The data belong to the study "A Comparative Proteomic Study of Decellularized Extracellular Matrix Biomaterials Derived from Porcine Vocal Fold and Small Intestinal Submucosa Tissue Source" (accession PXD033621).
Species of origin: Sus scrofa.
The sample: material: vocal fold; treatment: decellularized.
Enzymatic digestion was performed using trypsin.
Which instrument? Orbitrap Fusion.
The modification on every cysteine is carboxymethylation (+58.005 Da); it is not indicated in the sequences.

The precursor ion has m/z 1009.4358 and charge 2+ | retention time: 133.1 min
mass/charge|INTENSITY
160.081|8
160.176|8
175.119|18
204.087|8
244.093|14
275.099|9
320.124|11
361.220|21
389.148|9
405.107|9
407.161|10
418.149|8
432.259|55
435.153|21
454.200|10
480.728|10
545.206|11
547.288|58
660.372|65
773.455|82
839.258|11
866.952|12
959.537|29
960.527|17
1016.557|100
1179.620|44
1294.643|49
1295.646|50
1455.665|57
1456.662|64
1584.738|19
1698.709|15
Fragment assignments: y1 +R 175.12, y3 +SV 361.22, y4 +A 432.26, y5 +D 547.29, y6 +L 660.37, y7 +L 773.46, y8 +W 959.54, y9 +G 1016.56, y10 +Y 1179.62, y11 +D 1294.64, y12 +C 1455.67, b3 +N(+0.98)GF 320.12, b4 +D 435.15, b7 +QCD 839.26, b5-H2O 545.21, a4 407.16, internal-DQ 244.09, internal-DQC 405.11, y11 M+1 1295.65, y12 M+1 1456.66
Candidates, best first:
  N(+0.98)GFDQCDYGWLLDASVR	98%
Modifications: deamidation on N1 | Elemental formula: C88H124N22O31S | Theoretical neutral mass: 2016.8524 Da | Residues whose order the peaks leave open: N1-F3, S15-V16